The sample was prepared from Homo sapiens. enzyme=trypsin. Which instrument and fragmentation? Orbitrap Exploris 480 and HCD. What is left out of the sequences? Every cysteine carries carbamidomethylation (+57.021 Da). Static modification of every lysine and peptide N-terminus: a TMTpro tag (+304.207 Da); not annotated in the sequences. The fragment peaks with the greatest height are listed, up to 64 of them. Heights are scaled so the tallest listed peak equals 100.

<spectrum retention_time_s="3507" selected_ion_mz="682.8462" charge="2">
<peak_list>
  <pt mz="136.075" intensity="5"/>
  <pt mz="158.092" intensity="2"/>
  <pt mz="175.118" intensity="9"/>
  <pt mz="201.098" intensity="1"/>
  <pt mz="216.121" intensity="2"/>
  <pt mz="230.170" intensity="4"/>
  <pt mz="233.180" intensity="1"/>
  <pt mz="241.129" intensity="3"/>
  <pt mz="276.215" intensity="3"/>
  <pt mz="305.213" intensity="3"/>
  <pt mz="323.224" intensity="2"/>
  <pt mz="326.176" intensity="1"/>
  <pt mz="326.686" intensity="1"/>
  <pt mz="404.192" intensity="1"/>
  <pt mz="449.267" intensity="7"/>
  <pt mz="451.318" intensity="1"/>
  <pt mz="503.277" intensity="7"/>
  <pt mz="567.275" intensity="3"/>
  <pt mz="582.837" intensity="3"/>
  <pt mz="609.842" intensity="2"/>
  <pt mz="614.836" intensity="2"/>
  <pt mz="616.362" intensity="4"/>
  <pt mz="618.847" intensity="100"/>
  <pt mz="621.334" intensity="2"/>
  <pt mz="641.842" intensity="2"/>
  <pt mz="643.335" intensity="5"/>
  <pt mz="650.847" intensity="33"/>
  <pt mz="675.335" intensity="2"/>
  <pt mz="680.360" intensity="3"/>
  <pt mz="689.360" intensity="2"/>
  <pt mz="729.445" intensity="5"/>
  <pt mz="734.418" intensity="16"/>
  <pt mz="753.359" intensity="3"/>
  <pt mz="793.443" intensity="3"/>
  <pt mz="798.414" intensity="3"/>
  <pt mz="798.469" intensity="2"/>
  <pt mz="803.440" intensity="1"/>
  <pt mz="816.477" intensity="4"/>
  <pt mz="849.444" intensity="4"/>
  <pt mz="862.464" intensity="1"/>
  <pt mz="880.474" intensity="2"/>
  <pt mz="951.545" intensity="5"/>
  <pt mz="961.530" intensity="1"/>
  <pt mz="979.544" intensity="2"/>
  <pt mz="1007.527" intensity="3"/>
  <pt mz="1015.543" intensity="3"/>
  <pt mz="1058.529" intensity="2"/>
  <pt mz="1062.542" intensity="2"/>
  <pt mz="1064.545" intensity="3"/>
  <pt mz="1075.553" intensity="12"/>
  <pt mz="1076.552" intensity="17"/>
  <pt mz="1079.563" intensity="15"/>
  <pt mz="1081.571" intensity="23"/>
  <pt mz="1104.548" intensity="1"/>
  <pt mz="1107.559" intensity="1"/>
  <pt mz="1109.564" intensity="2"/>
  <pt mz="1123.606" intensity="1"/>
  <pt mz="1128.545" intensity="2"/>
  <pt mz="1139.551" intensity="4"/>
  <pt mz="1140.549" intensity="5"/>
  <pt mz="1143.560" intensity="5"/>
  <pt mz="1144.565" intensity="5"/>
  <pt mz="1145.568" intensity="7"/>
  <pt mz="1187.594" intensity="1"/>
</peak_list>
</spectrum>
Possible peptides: {"M(+15.99)DILSYM(+15.99)R": "very likely"}
PTMs: oxidation on M1 and oxidation on M7
Molecular formula: C52[13C]7H98N12[15N]2O18S2
Precursor mass error: -1.6 ppm
Intensity explained: 28%
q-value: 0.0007
Order not fixed by the main ion series: M1-D2, Y6-M7
Peak annotations:
- parent-CH4SO²⁺, 650.85
- y6-CH4SO, 734.42
- y1, 175.12
- b2-CH4SO, 503.28
- b4-CH4SO, 729.45
- imm(Y), 136.08
- b5-CH4SO, 816.48
- y7-CH4SO, 849.44
- b3-CH4SO, 616.36
- whole tag, 305.21
- b2, 567.28
- b4, 793.44
- y6, 798.41
- b3, 680.36
- b5, 880.47
- y1-NH3, 158.09
- b6-CH4SO, 979.54
- y5-CH4SO, 621.33
- b5-H2O, 862.46